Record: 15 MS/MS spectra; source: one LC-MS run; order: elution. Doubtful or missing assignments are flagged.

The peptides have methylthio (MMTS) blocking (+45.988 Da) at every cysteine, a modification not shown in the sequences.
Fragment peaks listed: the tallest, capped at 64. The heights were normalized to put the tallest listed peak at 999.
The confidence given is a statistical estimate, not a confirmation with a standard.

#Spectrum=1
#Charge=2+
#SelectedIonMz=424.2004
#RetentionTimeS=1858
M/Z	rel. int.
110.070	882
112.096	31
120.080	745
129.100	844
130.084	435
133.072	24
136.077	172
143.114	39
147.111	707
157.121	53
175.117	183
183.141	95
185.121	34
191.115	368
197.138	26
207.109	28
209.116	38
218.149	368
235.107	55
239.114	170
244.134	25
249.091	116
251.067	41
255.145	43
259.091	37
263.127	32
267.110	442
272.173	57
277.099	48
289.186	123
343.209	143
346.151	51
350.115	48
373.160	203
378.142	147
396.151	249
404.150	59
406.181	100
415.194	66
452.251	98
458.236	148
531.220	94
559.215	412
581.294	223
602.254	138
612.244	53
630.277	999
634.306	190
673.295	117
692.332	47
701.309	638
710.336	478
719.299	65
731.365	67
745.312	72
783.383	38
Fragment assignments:
m/z 147.111: y(1)+
m/z 218.149: y(2)+
m/z 289.186: y(3)+
m/z 452.251: y(4)+
m/z 581.294: y(5)+
m/z 710.336: y(6)+
m/z 267.110: b(2)+
m/z 396.151: b(3)+
m/z 559.215: b(4)+
m/z 130.084: y(1)-NH3+
m/z 692.332: y(6)-H2O+
m/z 378.142: b(3)-H2O+
m/z 612.244: b(5)-H2O+
m/z 239.114: a(2)+
m/z 531.220: a(4)+
m/z 415.194: parent-H2O++
m/z 235.107: int YA
m/z 259.091: int EE
m/z 110.070: imm(H)
m/z 136.077: imm(Y)
Candidate peptides:
  HEEYAAK [almost certain]
Source protein: SnoaL-like domain-containing protein (HPBE_LOCUS351, A0A183F2I9)
Residues: 76-82
Species: Heligmosomoides polygyrus
Observed mass: 846.386 Da

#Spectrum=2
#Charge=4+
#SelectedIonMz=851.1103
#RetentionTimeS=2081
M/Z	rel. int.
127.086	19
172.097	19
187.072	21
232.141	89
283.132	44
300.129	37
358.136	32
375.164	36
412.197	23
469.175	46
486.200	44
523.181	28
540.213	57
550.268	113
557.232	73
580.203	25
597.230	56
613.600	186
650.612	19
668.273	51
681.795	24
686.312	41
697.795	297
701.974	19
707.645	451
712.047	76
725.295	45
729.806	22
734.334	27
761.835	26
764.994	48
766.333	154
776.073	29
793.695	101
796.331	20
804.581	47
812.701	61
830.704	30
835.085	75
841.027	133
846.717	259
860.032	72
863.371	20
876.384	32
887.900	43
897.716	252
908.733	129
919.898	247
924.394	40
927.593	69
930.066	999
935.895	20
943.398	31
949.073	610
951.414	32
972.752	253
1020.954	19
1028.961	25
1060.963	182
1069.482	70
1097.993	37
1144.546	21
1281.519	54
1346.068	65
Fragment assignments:
m/z 232.141: y(2)+
m/z 550.268: y(11)++
m/z 766.333: y(15)++
m/z 863.371: y(17)++
m/z 919.898: y(18)++
m/z 613.600: y(18)+++
m/z 1060.963: y(21)++
m/z 707.645: y(21)+++
m/z 764.994: y(23)+++
m/z 841.027: y(25)+++
m/z 860.032: y(26)+++
m/z 1346.068: y(27)++
m/z 897.716: y(27)+++
m/z 930.066: y(28)+++
m/z 949.073: y(29)+++
m/z 972.752: y(30)+++
m/z 187.072: b(2)+
m/z 358.136: b(4)+
m/z 486.200: b(5)+
m/z 557.232: b(6)+
m/z 1281.519: b(14)+
m/z 935.895: b(20)++
m/z 734.334: y(15)-CH4SO++
m/z 887.900: y(18)-CH4SO++
m/z 1028.961: y(21)-CH4SO++
m/z 597.230: b(7)-NH3+
m/z 300.129: int NGQ
Candidate peptides:
  GENGQAGPP(ox)GPMGDPGQP(ox)GHP(ox)GM(ox)DGRP(ox)GAP(ox)GQDGR [less likely]
  GENGQAGPPGPM(ox)GDPGQP(ox)GHP(ox)GM(ox)DGRP(ox)GAP(ox)GQDGR [less likely]
Observed mass: 3400.412 Da

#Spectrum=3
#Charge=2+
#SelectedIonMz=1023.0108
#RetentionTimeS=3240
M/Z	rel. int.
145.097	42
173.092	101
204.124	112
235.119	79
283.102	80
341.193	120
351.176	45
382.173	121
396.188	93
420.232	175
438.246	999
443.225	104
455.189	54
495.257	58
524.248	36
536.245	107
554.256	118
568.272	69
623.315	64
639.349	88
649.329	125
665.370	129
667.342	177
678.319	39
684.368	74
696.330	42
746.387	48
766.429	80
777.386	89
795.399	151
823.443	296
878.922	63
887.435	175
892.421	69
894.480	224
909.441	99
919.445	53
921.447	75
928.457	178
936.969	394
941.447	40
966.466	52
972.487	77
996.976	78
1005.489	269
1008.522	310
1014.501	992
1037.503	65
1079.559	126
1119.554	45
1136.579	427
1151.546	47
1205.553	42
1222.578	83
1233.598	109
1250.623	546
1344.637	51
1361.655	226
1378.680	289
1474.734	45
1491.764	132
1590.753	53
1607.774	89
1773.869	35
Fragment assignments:
m/z 341.193: y(3)+
m/z 438.246: y(4)+
m/z 665.370: y(6)+
m/z 823.443: y(8)+
m/z 894.480: y(9)+
m/z 1008.522: y(10)+
m/z 1079.559: y(11)+
m/z 1136.579: y(12)+
m/z 1250.623: y(13)+
m/z 1378.680: y(14)+
m/z 1491.764: y(15)+
m/z 746.387: y(15)++
m/z 1773.869: y(18)+
m/z 887.435: y(18)++
m/z 936.969: y(19)++
m/z 972.487: y(20)++
m/z 173.092: b(2)+
m/z 443.225: b(5)+
m/z 554.256: b(6)+
m/z 667.342: b(7)+
m/z 795.399: b(8)+
m/z 909.441: b(9)+
m/z 966.466: b(10)+
m/z 1037.503: b(11)+
m/z 1151.546: b(12)+
m/z 1222.578: b(13)+
m/z 1607.774: b(17)+
m/z 921.447: b(19)++
m/z 420.232: y(4)-H2O+
m/z 1119.554: y(12)-NH3+
m/z 1233.598: y(13)-NH3+
m/z 1361.655: y(14)-NH3+
m/z 1474.734: y(15)-NH3+
m/z 878.922: y(18)-NH3++
m/z 928.457: y(19)-NH3++
m/z 536.245: b(6)-H2O+
m/z 649.329: b(7)-H2O+
m/z 777.386: b(8)-H2O+
m/z 892.421: b(9)-NH3+
m/z 1205.553: b(13)-NH3+
m/z 1590.753: b(17)-NH3+
m/z 941.447: b(20)-NH3++
m/z 145.097: a(2)+
m/z 639.349: a(7)+
m/z 1014.501: parent-NH3++
m/z 235.119: int PH
m/z 283.102: int NGQ(-nh3)
m/z 382.173: int VNGQ(-nh3)
m/z 396.188: int NGQ(-nh3)L
Candidate peptides:
  TAVNGQ(-nh3)LQNGANAGTNLPHGK [more likely than not]
  TAVN(-nh3)GQLQNGANAGTNLPHGK [less likely]
Observed mass: 2044.007 Da

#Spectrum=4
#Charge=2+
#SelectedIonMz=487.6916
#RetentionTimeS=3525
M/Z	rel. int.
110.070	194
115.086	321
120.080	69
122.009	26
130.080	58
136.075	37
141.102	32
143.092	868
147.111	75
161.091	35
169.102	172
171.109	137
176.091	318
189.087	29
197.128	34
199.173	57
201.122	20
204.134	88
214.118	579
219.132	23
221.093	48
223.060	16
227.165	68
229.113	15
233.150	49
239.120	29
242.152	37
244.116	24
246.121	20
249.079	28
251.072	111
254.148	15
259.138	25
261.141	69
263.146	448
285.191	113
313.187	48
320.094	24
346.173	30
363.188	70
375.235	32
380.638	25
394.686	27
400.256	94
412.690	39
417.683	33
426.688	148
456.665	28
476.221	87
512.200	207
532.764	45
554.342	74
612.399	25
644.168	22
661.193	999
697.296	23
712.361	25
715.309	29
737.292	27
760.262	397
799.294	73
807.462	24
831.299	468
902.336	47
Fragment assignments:
m/z 512.200: y(4)+
m/z 661.193: y(5)+
m/z 760.262: y(6)+
m/z 380.638: y(6)++
m/z 831.299: y(7)+
m/z 902.336: y(8)+
m/z 214.118: b(3)+
m/z 313.187: b(4)+
m/z 259.138: y(2)-NH3+
m/z 346.173: y(3)-NH3+
m/z 644.168: y(5)-NH3+
m/z 115.086: a(2)+
m/z 285.191: a(4)+
m/z 161.091: int ST-CO
m/z 189.087: int ST
m/z 242.152: int AAV
Candidate peptides:
  AAAVCCSTR at M+1 [almost certain]
Source protein: Secreted protein (HPBE_LOCUS4418, A0A183FDQ7)
Residues: 52-60
Species: Heligmosomoides polygyrus
Observed mass: 973.369 Da (M+1 peak)

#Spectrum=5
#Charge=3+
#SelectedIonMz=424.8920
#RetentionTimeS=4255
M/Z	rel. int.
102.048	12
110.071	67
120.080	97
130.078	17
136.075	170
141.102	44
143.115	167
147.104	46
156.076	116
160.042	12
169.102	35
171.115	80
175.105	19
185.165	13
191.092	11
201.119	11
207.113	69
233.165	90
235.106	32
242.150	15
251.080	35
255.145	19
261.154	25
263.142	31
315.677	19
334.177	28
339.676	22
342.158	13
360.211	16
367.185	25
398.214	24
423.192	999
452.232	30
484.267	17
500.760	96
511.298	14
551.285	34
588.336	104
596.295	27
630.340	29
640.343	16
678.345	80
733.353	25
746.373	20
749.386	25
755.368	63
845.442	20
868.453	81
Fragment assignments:
m/z 261.154: y(2)+
m/z 398.214: y(3)+
m/z 511.298: y(4)+
m/z 640.343: y(5)+
m/z 755.368: y(6)+
m/z 868.453: y(7)+
m/z 484.267: y(8)++
m/z 235.106: b(2)+
m/z 207.113: a(2)+
m/z 110.071: imm(H)
m/z 136.075: imm(Y)
Candidate peptides:
  YAAVLDELHNK [almost certain]
Source protein: EGF-like domain-containing protein (HPBE_LOCUS12017, A0A183FUV5)
Residues: 229-239
Species: Heligmosomoides polygyrus
Observed mass: 1271.654 Da

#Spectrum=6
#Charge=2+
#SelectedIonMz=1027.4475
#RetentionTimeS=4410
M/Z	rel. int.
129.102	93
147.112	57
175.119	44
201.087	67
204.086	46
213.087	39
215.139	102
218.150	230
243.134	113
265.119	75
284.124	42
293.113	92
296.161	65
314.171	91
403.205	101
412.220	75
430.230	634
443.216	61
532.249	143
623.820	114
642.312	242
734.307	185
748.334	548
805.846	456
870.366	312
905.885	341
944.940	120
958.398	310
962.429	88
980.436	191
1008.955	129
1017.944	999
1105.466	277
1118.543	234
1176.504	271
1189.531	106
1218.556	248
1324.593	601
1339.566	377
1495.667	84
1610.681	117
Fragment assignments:
m/z 175.119: y(1)+
m/z 403.205: y(4)+
m/z 532.249: y(5)+
m/z 734.307: y(7)+
m/z 958.398: y(9)+
m/z 1105.466: y(10)+
m/z 1176.504: y(11)+
m/z 1339.566: y(12)+
m/z 1495.667: y(14)+
m/z 748.334: y(14)++
m/z 1610.681: y(15)+
m/z 805.846: y(15)++
m/z 870.366: y(16)++
m/z 905.885: y(17)++
m/z 962.429: y(18)++
m/z 243.134: b(2)+
m/z 314.171: b(3)+
m/z 443.216: b(4)+
m/z 296.161: b(3)-H2O+
m/z 215.139: a(2)+
m/z 1017.944: parent-H2O++
m/z 201.087: int AE
Candidate peptides:
  ELAEN(deam)GVYAFSHSDEGGNR at M+1 [highly likely]
Source protein: Ig-like domain-containing protein (HPBE_LOCUS5172, A0A3P8AV95)
Residues: 42-60
Species: Heligmosomoides polygyrus
Observed mass: 2052.880 Da (M+1 peak)

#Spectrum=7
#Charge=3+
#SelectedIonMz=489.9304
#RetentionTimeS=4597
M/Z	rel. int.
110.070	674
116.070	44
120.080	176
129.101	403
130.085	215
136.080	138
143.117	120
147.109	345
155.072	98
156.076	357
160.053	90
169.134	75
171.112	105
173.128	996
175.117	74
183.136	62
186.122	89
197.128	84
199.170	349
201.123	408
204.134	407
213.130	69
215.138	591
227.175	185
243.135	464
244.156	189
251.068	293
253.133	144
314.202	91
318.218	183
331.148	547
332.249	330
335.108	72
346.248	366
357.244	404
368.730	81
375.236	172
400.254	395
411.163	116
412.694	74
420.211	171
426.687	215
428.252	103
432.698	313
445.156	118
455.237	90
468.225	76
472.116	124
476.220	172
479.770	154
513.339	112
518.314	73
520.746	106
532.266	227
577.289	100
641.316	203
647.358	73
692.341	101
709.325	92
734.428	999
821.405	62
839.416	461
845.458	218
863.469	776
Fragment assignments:
m/z 455.237: y(4)+
m/z 641.316: y(5)+
m/z 839.416: y(7)+
m/z 420.211: y(7)++
m/z 520.746: y(9)++
m/z 577.289: y(10)++
m/z 201.123: b(2)+
m/z 314.202: b(3)+
m/z 129.101: y(1)-H2O+
m/z 130.085: y(1)-NH3+
m/z 821.405: y(7)-H2O+
m/z 468.225: y(8)-H2O++
m/z 173.128: a(2)+
m/z 428.252: int LLSN
m/z 110.070: imm(H)
Candidate peptides:
  TVLLSNPTWGNHK at M+1 [almost certain]
Source protein: Aspartate aminotransferase (HPBE_LOCUS6469, A0A183FI07)
Residues: 125-137
Species: Heligmosomoides polygyrus
Observed mass: 1466.769 Da (M+1 peak)

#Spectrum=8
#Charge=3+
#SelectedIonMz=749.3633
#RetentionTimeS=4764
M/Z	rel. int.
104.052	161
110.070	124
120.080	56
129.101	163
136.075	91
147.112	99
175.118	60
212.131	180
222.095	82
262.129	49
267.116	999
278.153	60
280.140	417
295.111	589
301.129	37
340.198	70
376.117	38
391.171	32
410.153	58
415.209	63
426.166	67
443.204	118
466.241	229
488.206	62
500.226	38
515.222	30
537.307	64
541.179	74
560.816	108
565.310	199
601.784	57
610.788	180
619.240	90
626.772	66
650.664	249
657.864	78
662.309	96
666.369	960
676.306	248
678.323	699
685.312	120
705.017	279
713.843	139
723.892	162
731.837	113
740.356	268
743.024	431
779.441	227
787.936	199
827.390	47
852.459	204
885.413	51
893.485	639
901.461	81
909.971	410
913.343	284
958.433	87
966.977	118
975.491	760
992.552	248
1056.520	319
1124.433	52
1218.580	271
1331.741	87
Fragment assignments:
m/z 175.118: y(1)+
m/z 466.241: y(4)+
m/z 565.310: y(5)+
m/z 779.441: y(7)+
m/z 893.485: y(8)+
m/z 992.552: y(9)+
m/z 1331.741: y(12)+
m/z 723.892: y(13)++
m/z 787.936: y(14)++
m/z 852.459: y(15)++
m/z 909.971: y(16)++
m/z 975.491: y(17)++
m/z 650.664: y(17)+++
m/z 705.017: y(18)+++
m/z 295.111: b(2)+
m/z 541.179: b(4)+
m/z 913.343: b(7)+
m/z 1124.433: b(9)+
m/z 626.772: b(10)++
m/z 676.306: b(11)++
m/z 657.864: y(12)-NH3++
m/z 901.461: y(16)-NH3++
m/z 966.977: y(17)-NH3++
m/z 267.116: a(2)+
m/z 743.024: parent-NH3+++
m/z 340.198: int PNK
m/z 376.117: int MDE
m/z 104.052: imm(M)
m/z 136.075: imm(Y)
Candidate peptides:
  MYMDEKDPNKVNLTVGAYR at M+2 [almost certain]
Source protein: Aspartate aminotransferase (HPBE_LOCUS6469, A0A183FI07)
Residues: 21-39
Species: Heligmosomoides polygyrus
Observed mass: 2245.068 Da (M+2 peak)

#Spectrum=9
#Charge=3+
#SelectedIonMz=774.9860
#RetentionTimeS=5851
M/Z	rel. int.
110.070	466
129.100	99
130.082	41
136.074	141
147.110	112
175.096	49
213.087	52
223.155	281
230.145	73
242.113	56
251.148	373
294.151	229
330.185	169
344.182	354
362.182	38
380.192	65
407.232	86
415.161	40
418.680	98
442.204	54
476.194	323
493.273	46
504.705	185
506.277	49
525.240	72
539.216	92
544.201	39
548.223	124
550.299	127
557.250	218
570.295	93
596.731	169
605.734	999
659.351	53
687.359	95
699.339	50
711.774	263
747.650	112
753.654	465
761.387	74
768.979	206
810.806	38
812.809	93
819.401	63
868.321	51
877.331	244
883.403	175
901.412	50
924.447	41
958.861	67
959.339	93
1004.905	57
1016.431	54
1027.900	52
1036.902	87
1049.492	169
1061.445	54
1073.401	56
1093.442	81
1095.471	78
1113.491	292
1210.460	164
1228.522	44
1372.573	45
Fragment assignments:
m/z 147.110: y(1)+
m/z 294.151: y(2)+
m/z 407.232: y(3)+
m/z 1036.902: y(17)++
m/z 1093.442: y(18)++
m/z 251.148: b(2)+
m/z 380.192: b(3)+
m/z 958.861: b(16)++
m/z 129.100: y(1)-H2O+
m/z 1004.905: y(17)-CH4SO++
m/z 1027.900: y(17)-H2O++
m/z 1061.445: y(18)-CH4SO++
m/z 362.182: b(3)-H2O+
m/z 223.155: a(2)+
m/z 753.654: parent-CH4SO+++
m/z 768.979: parent-H2O+++
m/z 110.070: imm(H)
Candidate peptides:
  HLEN(deam)GRCDSEDPDWQSLM(ox)K [less likely]
  HLENGRCDSEDPDWQ(deam)SLM(ox)K [less likely]
Observed mass: 2321.936 Da

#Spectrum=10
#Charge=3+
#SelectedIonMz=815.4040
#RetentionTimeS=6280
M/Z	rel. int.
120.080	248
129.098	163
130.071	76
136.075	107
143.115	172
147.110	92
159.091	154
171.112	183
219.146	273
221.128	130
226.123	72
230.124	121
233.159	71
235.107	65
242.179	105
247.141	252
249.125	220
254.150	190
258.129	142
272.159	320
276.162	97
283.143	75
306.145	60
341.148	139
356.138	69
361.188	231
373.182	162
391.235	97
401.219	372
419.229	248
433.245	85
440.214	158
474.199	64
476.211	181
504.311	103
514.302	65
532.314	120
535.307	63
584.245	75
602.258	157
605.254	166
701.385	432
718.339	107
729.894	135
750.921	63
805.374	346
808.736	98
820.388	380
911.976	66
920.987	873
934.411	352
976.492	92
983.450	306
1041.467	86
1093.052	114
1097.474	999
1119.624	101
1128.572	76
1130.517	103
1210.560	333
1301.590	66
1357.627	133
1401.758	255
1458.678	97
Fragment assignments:
m/z 147.110: y(1)+
m/z 1119.624: y(10)+
m/z 1401.758: y(13)+
m/z 701.385: y(13)++
m/z 750.921: y(14)++
m/z 920.987: y(18)++
m/z 1093.052: y(21)++
m/z 1128.572: y(22)++
m/z 474.199: b(4)+
m/z 602.258: b(5)+
m/z 1041.467: b(10)+
m/z 911.976: y(18)-H2O++
m/z 976.492: y(19)-NH3++
m/z 584.245: b(5)-H2O+
m/z 808.736: parent-H2O+++
m/z 254.150: int VPG
m/z 283.143: int PGQ
m/z 341.148: int PAGD
m/z 440.214: int PAGDV
m/z 159.091: imm(W)
Candidate peptides:
  WADTQPAGDVPGQSDITSLIDKK at M+2 [highly likely]
Source protein: Thioredoxin (HPBE_LOCUS14639, A0A183G0L0)
Residues: 107-129
Species: Heligmosomoides polygyrus
Observed mass: 2443.190 Da (M+2 peak)

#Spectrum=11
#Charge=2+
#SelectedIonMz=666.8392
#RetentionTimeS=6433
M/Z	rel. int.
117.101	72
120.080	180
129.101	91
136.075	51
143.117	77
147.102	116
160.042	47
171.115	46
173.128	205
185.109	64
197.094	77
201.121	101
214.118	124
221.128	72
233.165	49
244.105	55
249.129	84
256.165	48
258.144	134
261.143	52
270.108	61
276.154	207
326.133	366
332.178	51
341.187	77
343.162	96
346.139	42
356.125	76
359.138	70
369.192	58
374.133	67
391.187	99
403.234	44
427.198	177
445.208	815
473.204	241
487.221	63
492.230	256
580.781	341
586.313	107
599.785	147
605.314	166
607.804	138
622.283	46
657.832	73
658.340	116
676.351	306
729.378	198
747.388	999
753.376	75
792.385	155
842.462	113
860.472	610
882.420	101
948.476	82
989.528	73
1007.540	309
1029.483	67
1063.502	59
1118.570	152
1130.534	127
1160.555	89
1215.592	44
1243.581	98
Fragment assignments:
m/z 276.154: y(2)+
m/z 492.230: y(4)+
m/z 605.314: y(5)+
m/z 676.351: y(6)+
m/z 747.388: y(7)+
m/z 860.472: y(8)+
m/z 1007.540: y(9)+
m/z 197.094: b(2)+
m/z 326.133: b(3)+
m/z 473.204: b(4)+
m/z 129.101: y(1)-H2O+
m/z 258.144: y(2)-H2O+
m/z 658.340: y(6)-H2O+
m/z 729.378: y(7)-H2O+
m/z 842.462: y(8)-H2O+
m/z 989.528: y(9)-H2O+
m/z 1118.570: y(10)-H2O+
m/z 1215.592: y(11)-H2O+
m/z 445.208: a(4)+
m/z 657.832: parent-H2O++
m/z 256.165: int IAA
m/z 356.125: int N(-nh3)EF-H2O
m/z 374.133: int N(-nh3)EF
m/z 403.234: int FIAA
m/z 487.221: int N(-nh3)EFI
m/z 120.080: imm(F)
Candidate peptides:
  VN(-nh3)EFIAAITDEK [more likely than not]
Observed mass: 1331.664 Da

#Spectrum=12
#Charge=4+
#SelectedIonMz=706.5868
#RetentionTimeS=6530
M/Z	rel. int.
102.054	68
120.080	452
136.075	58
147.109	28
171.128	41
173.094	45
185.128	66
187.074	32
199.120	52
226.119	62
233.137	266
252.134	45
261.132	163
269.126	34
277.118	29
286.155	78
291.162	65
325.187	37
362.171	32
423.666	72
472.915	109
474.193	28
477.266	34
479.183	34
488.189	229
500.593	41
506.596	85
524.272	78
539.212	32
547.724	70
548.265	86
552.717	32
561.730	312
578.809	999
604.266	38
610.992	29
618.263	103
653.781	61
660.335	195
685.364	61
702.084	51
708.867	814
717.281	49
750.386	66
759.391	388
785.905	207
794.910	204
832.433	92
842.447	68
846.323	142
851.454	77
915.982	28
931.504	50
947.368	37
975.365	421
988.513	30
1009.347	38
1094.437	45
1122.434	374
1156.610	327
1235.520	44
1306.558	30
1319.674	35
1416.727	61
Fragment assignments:
m/z 477.266: y(5)+
m/z 685.364: y(7)+
m/z 832.433: y(8)+
m/z 931.504: y(9)+
m/z 1156.610: y(11)+
m/z 578.809: y(11)++
m/z 1319.674: y(12)+
m/z 660.335: y(12)++
m/z 1416.727: y(13)+
m/z 708.867: y(13)++
m/z 472.915: y(13)+++
m/z 759.391: y(14)++
m/z 506.596: y(14)+++
m/z 794.910: y(15)++
m/z 851.454: y(16)++
m/z 717.281: b(7)+
m/z 846.323: b(8)+
m/z 423.666: b(8)++
m/z 975.365: b(9)+
m/z 488.189: b(9)++
m/z 1122.434: b(10)+
m/z 1235.520: b(11)+
m/z 618.263: b(11)++
m/z 1306.558: b(12)+
m/z 653.781: b(12)++
m/z 750.386: y(14)-H2O++
m/z 785.905: y(15)-H2O++
m/z 842.447: y(16)-H2O++
m/z 915.982: y(17)-H2O++
m/z 269.126: b(2)-NH3+
m/z 479.183: b(9)-H2O++
m/z 552.717: b(10)-H2O++
m/z 102.054: a(1)+
m/z 947.368: a(9)+
m/z 1094.437: a(10)+
m/z 702.084: parent-H2O++++
m/z 173.094: int AT
m/z 185.128: int LA
m/z 226.119: int PQ
m/z 277.118: int EF
m/z 325.187: int PQV
m/z 362.171: int TPY
m/z 120.080: imm(F)
m/z 136.075: imm(Y)
Candidate peptides:
  ERPAGCGEEFLATPYPQVFHASVGSK [more likely than not]
Observed mass: 2822.318 Da

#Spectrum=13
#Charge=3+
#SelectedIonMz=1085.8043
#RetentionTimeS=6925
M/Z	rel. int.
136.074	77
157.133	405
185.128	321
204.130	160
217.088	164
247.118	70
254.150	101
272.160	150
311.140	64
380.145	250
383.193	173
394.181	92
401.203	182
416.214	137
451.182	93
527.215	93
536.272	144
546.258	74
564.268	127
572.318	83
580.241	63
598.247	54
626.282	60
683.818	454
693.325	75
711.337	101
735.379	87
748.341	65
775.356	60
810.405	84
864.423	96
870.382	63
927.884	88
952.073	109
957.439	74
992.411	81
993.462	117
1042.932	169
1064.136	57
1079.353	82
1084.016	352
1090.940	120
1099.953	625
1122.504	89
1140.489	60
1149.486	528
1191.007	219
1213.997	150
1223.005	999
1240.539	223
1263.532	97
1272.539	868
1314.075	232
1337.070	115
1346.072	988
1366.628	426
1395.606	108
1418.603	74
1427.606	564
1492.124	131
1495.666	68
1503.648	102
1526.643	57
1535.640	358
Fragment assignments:
m/z 416.214: y(4)+
m/z 572.318: y(5)+
m/z 735.379: y(6)+
m/z 864.423: y(7)+
m/z 993.462: y(8)+
m/z 1122.504: y(9)+
m/z 1366.628: y(11)+
m/z 683.818: y(11)++
m/z 1495.666: y(12)+
m/z 748.341: y(12)++
m/z 870.382: y(14)++
m/z 927.884: y(15)++
m/z 992.411: y(16)++
m/z 1042.932: y(17)++
m/z 1099.953: y(18)++
m/z 1149.486: y(19)++
m/z 1223.005: y(20)++
m/z 1272.539: y(21)++
m/z 1346.072: y(22)++
m/z 1427.606: y(23)++
m/z 1492.124: y(24)++
m/z 1535.640: y(25)++
m/z 185.128: b(2)+
m/z 272.160: b(3)+
m/z 401.203: b(4)+
m/z 564.268: b(5)+
m/z 711.337: b(6)+
m/z 810.405: b(7)+
m/z 957.439: b(8)+
m/z 626.282: y(10)-H2O++
m/z 1090.940: y(18)-H2O++
m/z 1140.489: y(19)-H2O++
m/z 1191.007: y(20)-CH4SO++
m/z 1213.997: y(20)-H2O++
m/z 1240.539: y(21)-CH4SO++
m/z 1263.532: y(21)-H2O++
m/z 1314.075: y(22)-CH4SO++
m/z 1337.070: y(22)-H2O++
m/z 1395.606: y(23)-CH4SO++
m/z 1418.603: y(23)-H2O++
m/z 1503.648: y(25)-CH4SO++
m/z 1526.643: y(25)-H2O++
m/z 254.150: b(3)-H2O+
m/z 383.193: b(4)-H2O+
m/z 546.258: b(5)-H2O+
m/z 693.325: b(6)-H2O+
m/z 157.133: a(2)+
m/z 536.272: a(5)+
m/z 1064.136: parent-CH4SO+++
m/z 311.140: int YF
m/z 380.145: int SEY
m/z 394.181: int FVM(ox)
m/z 527.215: int SEYF
m/z 136.074: imm(Y)
Candidate peptides:
  ALSEYFVM(ox)VNTEDDEEPFEEEYRPDGK at M+1 [almost certain]
Source protein: Thioredoxin domain-containing protein (HPBE_LOCUS20885, A0A183GEU8)
Residues: 93-119
Species: Heligmosomoides polygyrus
Observed mass: 3254.391 Da (M+1 peak)

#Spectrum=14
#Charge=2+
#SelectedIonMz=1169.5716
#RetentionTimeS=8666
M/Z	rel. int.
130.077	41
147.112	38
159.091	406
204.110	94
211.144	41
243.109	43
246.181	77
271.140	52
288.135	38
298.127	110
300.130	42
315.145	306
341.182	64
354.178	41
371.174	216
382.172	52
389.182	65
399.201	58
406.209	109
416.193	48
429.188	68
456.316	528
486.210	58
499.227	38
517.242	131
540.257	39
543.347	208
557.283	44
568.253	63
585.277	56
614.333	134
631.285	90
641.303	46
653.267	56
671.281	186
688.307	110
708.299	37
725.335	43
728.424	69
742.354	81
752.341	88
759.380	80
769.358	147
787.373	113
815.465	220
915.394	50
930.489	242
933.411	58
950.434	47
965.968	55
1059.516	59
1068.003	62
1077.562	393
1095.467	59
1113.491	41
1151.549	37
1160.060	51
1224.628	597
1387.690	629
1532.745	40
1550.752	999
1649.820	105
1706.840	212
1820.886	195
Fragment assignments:
m/z 147.112: y(1)+
m/z 246.181: y(2)+
m/z 456.316: y(4)+
m/z 543.347: y(5)+
m/z 728.424: y(7)+
m/z 815.465: y(8)+
m/z 930.489: y(9)+
m/z 1077.562: y(10)+
m/z 1224.628: y(11)+
m/z 1387.690: y(12)+
m/z 1550.752: y(13)+
m/z 1649.820: y(14)+
m/z 1706.840: y(15)+
m/z 1820.886: y(16)+
m/z 1068.003: y(18)++
m/z 389.182: b(3)+
m/z 517.242: b(4)+
m/z 631.285: b(5)+
m/z 688.307: b(6)+
m/z 787.373: b(7)+
m/z 950.434: b(8)+
m/z 1113.491: b(9)+
m/z 1532.745: y(13)-H2O+
m/z 965.968: y(17)-H2O++
m/z 1059.516: y(18)-NH3++
m/z 371.174: b(3)-H2O+
m/z 499.227: b(4)-H2O+
m/z 671.281: b(6)-NH3+
m/z 769.358: b(7)-H2O+
m/z 933.411: b(8)-NH3+
m/z 759.380: a(7)+
m/z 1160.060: parent-H2O++
m/z 211.144: int PL
m/z 243.109: int QN
m/z 271.140: int NGV
m/z 288.135: int TW
m/z 300.130: int QNG
m/z 315.145: int WQ
m/z 399.201: int QNGV
m/z 416.193: int TWQ
m/z 429.188: int WQN
m/z 486.210: int WQNG
m/z 159.091: imm(W)
Candidate peptides:
  TTWQNGVYYFFDSNASPLVK at M+1 [highly likely]
Observed mass: 2337.129 Da (M+1 peak)

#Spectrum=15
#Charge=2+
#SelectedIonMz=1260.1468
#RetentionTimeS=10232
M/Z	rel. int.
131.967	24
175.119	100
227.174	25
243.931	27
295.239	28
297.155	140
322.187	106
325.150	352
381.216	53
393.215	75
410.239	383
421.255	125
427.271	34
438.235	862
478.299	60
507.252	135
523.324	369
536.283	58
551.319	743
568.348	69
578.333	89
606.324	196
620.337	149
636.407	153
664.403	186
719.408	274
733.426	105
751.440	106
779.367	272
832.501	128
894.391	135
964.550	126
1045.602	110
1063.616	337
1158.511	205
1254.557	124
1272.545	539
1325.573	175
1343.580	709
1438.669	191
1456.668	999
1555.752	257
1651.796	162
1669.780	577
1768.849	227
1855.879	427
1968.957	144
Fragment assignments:
m/z 175.119: y(1)+
m/z 322.187: y(2)+
m/z 421.255: y(3)+
m/z 536.283: y(4)+
m/z 779.367: y(6)+
m/z 894.391: y(7)+
m/z 1158.511: y(9)+
m/z 1272.545: y(10)+
m/z 1343.580: y(11)+
m/z 1456.668: y(12)+
m/z 1555.752: y(13)+
m/z 1669.780: y(14)+
m/z 1768.849: y(15)+
m/z 1855.879: y(16)+
m/z 1968.957: y(17)+
m/z 325.150: b(4)+
m/z 438.235: b(5)+
m/z 551.319: b(6)+
m/z 664.403: b(7)+
m/z 751.440: b(8)+
m/z 964.550: b(10)+
m/z 1063.616: b(11)+
m/z 1325.573: y(11)-H2O+
m/z 1438.669: y(12)-H2O+
m/z 733.426: b(8)-H2O+
m/z 832.501: b(9)-H2O+
m/z 1045.602: b(11)-H2O+
m/z 297.155: a(4)+
m/z 410.239: a(5)+
m/z 523.324: a(6)+
m/z 636.407: a(7)+
m/z 227.174: int LL
m/z 381.216: int N(-nh3)GLL
Candidate peptides:
  LGN(-nh3)GLLLSVNVLANTYDNEDVFR [more likely than not]
Observed mass: 2518.279 Da

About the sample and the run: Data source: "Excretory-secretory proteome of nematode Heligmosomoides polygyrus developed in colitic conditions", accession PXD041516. The sample analysed here came from Heligmosomoides polygyrus bakeri. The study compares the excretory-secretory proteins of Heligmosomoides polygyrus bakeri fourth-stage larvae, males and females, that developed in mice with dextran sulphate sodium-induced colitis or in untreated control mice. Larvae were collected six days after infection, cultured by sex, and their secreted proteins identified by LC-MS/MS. Experimental condition: material: excretory-secretory products; time: L4 stage (6 days post infection). Digestion enzyme: trypsin. The measurements were made on LTQ Orbitrap Elite.